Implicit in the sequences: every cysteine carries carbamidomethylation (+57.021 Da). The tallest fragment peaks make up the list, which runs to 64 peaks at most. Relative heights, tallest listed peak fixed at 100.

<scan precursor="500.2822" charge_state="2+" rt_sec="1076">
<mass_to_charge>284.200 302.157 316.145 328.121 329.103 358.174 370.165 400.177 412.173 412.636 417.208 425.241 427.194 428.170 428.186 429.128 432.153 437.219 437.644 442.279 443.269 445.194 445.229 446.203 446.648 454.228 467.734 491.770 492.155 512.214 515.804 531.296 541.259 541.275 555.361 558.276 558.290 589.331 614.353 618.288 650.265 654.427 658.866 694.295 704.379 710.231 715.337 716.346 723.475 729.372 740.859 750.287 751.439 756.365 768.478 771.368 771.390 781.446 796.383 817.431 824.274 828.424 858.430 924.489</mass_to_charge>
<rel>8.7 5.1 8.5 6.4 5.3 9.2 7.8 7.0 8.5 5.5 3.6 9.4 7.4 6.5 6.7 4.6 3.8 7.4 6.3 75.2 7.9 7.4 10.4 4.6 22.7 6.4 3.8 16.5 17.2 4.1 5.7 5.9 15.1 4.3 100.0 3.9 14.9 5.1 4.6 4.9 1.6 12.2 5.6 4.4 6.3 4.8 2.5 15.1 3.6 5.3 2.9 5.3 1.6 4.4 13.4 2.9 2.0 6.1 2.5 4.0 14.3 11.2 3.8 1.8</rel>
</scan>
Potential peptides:
#1 SGSNVIPLGR	90%
Chemical formula: C42H74N14O14; Theoretical neutral mass: 998.5509 Da; Mass error: -1.0 ppm; Intensity explained: 47%; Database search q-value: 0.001; Precursor neutral mass: 998.550 Da; Order not shown by the fragments: S1-S3, P7-R10
Peak labels:
555.361: y5
442.279: y4
491.770: prec-NH3++
541.259: b6-NH3
558.290: b6
768.478: y7
654.427: y6
358.174: int GSNV
427.194: b5-H2O
428.170: b5-NH3
328.121: b4-H2O
329.103: b4-NH3
751.439: y7-NH3

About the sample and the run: The origin of the sample is Nicotiana benthamiana. The study searches for host protein partners of the beet necrotic yellow vein virus silencing suppressor p14 in Nicotiana benthamiana leaves. Partners were captured by anti-Flag immunoprecipitation of transiently expressed Flag-p14 (against untagged p14) and by TurboID proximity labelling of TurboID-EYFP-p14 (against TurboID-EYFP), three biological replicates per construct, followed by LC-MS/MS. Recorded for this sample: material: leaf; treatment: TurboID-EYFP-p14 (bait); extract: streptavidin enrichment of biotinylated proteins; dose: 200 µM biotin; time: 40 h post-infiltration plus 6 h biotin; method: timsTOF Pro 2, DDA. Proteins were proteolysed with trypsin.